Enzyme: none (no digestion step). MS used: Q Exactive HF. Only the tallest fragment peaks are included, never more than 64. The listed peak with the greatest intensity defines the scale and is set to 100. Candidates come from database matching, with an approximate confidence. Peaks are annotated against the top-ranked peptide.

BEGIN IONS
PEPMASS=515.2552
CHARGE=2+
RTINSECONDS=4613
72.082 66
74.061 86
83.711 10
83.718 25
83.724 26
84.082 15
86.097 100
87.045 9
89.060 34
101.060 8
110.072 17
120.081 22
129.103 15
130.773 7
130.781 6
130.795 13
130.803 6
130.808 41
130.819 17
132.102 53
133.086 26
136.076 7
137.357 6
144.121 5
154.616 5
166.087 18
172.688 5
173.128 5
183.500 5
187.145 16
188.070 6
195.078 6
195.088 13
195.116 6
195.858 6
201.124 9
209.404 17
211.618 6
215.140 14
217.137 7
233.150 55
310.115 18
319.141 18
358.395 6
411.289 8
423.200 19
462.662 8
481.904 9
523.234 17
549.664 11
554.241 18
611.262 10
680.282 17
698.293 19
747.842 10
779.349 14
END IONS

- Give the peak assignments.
  132.10 [y1 +L] | 233.15 [y2 +T] | 195.09 [b2 +GH] | 310.12 [b3 +D] | 423.20 [b4 +L] | 554.24 [b5 +M] | 611.26 [b6 +G] | 698.29 [b7 +S] | 215.14 [y2-H2O] | 680.28 [b7-H2O] | 779.35 [b8-H2O] | 173.13 [internal VT-CO] | 201.12 [internal VT] | 72.08 [imm(V)] | 74.06 [imm(T)] | 86.10 [imm(L/I)] | 110.07 [imm(H)]

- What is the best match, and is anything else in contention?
  GHDLMGSVTL (confidence 0.99)

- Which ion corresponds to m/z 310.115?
  Peak m/z 310.115 -> b3: the first 3 residues (GHD), charge 1+.

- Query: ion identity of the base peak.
  m/z 86.097: imm(L/I), the immonium ion of leucine or isoleucine.

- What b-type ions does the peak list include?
  b2, b3, b4, b5, b6 and b7.

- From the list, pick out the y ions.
  y1 and y2.